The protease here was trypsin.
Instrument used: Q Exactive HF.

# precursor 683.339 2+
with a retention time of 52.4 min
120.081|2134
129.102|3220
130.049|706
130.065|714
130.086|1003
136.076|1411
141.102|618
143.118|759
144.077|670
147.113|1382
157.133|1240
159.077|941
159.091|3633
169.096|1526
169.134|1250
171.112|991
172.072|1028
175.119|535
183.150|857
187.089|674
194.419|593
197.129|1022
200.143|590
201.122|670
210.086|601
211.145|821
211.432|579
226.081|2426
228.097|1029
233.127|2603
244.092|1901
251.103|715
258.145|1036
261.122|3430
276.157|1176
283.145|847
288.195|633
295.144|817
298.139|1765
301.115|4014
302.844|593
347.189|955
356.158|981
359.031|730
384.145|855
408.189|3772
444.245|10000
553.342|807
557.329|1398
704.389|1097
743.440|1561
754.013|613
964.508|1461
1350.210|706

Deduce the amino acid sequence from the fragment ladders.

The precursor sits at m/z 683.339 with charge 2+, so the neutral mass is 1364.663 Da.

Beginning at water plus a proton (19.018), read the y ions from the C-terminus:
y1 147.113: +128.095 = K
y2 276.157: +129.044 = E
y3 347.189: +71.032 = A
y4 444.245: +97.056 = P
y5 557.329: +113.084 = L/I
y6 704.389: +147.060 = F
y8 964.508: +260.119 = a gap consistent with L/I + M(+15.99), or P + Y
Remainder from the last y ion to MH+: 401.16 = a stretch of undetermined residues

b series read N-terminus first; origin at a proton (1.007):
b1 130.049: +129.042 = possibly E
b2 244.092: +114.043 = N
b3 301.115: +57.023 = G

b 301.115 plus y 964.508 differs from the neutral mass plus two protons by 101.06 = T

Partial sequence: {129.042}NGT{260.119}FLPAEK. I and L are not distinguished.

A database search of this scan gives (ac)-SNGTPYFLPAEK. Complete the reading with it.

(ac)-S weighs 129.043, for the gap of 129.042.
PY weighs 260.116, for the gap of 260.119.
The whole peptide comes to 1364.661 Da, against 1364.663 measured.

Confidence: 99%
Peak identities:
y1 147.11
y2 276.16
y3 347.19
y4 444.25
y5 557.33
y6 704.39
y8 964.51
b1 130.05
b2 244.09
b3 301.12
y1-H2O 129.10
y1-NH3 130.09
y2-H2O 258.15
b2-H2O 226.08
b4-H2O 384.15
internal PA-CO 141.10
internal NG-CO 144.08
internal GT 159.08
internal PA 169.10
internal NG 172.07
internal LP-CO 183.15
internal LP 211.15
internal PY-CO 233.13
internal PY 261.12
internal PAE 298.14
internal PYF 408.19
imm(F) 120.08
imm(Y) 136.08